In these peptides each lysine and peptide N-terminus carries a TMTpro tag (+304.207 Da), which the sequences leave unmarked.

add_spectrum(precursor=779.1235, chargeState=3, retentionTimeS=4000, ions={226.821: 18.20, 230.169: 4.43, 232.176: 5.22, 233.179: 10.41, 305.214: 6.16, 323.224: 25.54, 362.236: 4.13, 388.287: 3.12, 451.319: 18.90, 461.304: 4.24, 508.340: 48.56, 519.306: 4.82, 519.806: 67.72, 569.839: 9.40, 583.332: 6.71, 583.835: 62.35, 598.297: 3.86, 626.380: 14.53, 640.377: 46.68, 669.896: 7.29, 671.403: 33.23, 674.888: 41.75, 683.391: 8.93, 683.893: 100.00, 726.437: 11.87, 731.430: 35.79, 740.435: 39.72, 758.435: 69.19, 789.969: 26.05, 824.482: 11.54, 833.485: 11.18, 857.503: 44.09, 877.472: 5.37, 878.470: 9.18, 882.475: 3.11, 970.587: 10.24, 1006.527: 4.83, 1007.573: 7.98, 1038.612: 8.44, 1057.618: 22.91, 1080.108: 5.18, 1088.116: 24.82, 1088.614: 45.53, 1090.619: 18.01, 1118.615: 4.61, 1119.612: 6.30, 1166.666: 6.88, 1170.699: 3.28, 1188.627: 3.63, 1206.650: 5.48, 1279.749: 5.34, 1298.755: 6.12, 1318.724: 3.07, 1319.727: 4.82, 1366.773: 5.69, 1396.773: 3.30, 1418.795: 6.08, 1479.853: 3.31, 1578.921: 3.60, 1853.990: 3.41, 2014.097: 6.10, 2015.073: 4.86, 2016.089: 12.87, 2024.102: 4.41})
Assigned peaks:
y1 +K: 451.319
b3 +DWK: 1038.612
b3++: 519.806
b4 +Q: 1166.666
b4++: 583.835
b6 +SI: 1366.773
b6++: 683.893
b7 +L: 1479.853
b7++: 740.435
b6-H2O++: 674.888
b7-H2O++: 731.430
Candidate peptides:
1. DWKQSILNYQK (60%)
2. DWKQISLNYQK (20%)
The order of two neighbouring residues is in doubt.

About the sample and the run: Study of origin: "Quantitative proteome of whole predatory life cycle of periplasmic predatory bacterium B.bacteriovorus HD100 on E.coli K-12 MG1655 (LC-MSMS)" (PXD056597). Species: Bdellovibrio bacteriovorus HD100. Conditions of this sample: strain: HD100 and K-12 MG1655; material: cell pellet; genotype: wild type; medium: Ca/HEPES buffer. Digestion of the proteins employed trypsin. The mass spectrometer used for acquisition was Orbitrap Fusion Lumos.